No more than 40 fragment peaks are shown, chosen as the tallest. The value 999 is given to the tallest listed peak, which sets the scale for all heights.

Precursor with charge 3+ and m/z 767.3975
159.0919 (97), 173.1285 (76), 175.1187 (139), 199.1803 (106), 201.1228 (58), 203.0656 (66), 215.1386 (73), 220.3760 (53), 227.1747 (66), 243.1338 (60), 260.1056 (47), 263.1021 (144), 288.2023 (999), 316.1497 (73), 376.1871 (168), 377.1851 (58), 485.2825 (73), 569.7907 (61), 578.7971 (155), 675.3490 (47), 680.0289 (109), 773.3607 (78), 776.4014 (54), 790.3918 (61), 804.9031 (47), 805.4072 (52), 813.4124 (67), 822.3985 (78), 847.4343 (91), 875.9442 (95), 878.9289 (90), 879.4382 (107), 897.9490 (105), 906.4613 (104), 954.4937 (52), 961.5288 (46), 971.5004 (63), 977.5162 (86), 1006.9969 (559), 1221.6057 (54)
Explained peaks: 175.1187 = y1 +R, 288.2023 = y2 +L, 578.7971 = y9++, 813.4124 = y13++, 906.4613 = y14++ +W, 680.0289 = y16+++ +LL, 263.1021 = b2 +FD, 376.1871 = b3 +L, 675.3490 = b5 +LW, 1006.9969 = b16++, 569.7907 = y9-H2O++, 804.9031 = y13-NH3++, 897.9490 = y14-NH3++, 954.4937 = y15-NH3++, 199.1803 = internal LL-CO, 227.1747 = internal LL, 159.0919 = immonium W, 805.4072 = y13-NH3++ isotope
Candidate: FDLLWLIQDRPDRDNDLR [90%]
Mods: none | Calculated monoisotopic mass: 2299.1709 Da | Precursor mass error: -0.1 ppm | Protein: DNA replication licensing factor MCM7 (MCM7, P33993) | Position in protein: 515-532 | Species: Homo sapiens | Residues the ladder does not order: F1-D2, L6-D9, R10-D16

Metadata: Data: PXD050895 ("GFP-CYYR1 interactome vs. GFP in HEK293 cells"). The sample under study is from Homo sapiens. Sample conditions: strain: HEK293; material: cell lysate; extract: GFP-Trap affinity pull-down. Peptides were generated by digestion with trypsin. Measured on Q Exactive HF-X (HCD).